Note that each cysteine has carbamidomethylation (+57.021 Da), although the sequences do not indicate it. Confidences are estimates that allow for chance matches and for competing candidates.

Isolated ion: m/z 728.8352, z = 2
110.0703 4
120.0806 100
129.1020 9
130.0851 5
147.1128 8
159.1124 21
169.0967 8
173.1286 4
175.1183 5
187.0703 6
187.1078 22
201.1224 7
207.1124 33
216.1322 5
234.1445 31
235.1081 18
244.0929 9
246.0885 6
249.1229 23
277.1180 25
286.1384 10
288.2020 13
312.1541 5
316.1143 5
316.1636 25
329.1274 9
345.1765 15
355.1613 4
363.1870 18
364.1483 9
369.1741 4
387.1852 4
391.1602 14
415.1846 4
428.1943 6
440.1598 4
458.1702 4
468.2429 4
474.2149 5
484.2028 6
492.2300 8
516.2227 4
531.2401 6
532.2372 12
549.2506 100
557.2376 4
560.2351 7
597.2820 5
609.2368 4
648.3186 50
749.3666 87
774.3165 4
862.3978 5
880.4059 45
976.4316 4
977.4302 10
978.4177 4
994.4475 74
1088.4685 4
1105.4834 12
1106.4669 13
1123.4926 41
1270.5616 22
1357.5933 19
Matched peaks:
m/z 147.1128: y1
m/z 234.1445: y2
m/z 363.1870: y3
m/z 492.2300: y4
m/z 549.2506: y5
m/z 648.3186: y6
m/z 749.3666: y7
m/z 880.4059: y8
m/z 994.4475: y9
m/z 1123.4926: y10
m/z 1270.5616: y11
m/z 1357.5933: y12
m/z 187.1078: b2
m/z 129.1020: y1-18
m/z 130.0851: y1-17
m/z 216.1322: y2-18
m/z 345.1765: y3-18
m/z 474.2149: y4-18
m/z 531.2401: y5-18
m/z 862.3978: y8-18
m/z 976.4316: y9-18
m/z 977.4302: y9-17
m/z 1105.4834: y10-18
m/z 1106.4669: y10-17
m/z 169.0967: b2-18
m/z 316.1636: b3-18
m/z 560.2351: b5-17
m/z 159.1124: a2
m/z 173.1286: int(TV-28)
m/z 187.0703: int(GE)
m/z 201.1224: int(TV)
m/z 207.1124: int(SF-28)
m/z 235.1081: int(SF)
m/z 244.0929: int(EN)
m/z 246.0885: int(NM)
m/z 249.1229: int(FE-28)
m/z 277.1180: int(FE)
m/z 286.1384: int(VGE)
m/z 316.1143: int(GEE)
m/z 364.1483: int(SFE)
m/z 387.1852: int(TVGE)
m/z 391.1602: int(FEN)
m/z 415.1846: int(VGEE)
m/z 120.0806: immonium F
Interpretation: VSFENMTVGEESK (prob. 99%)
Elemental formula: C61H97N15O24S
Calculated monoisotopic mass: 1455.6552 Da
Mass error: +0.5 ppm
Bonds covered: 12 of 12

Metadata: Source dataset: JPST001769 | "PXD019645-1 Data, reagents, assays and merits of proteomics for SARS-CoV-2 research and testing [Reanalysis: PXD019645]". Proteins were cut into peptides with trypsin. The instrument was Orbitrap Fusion Lumos.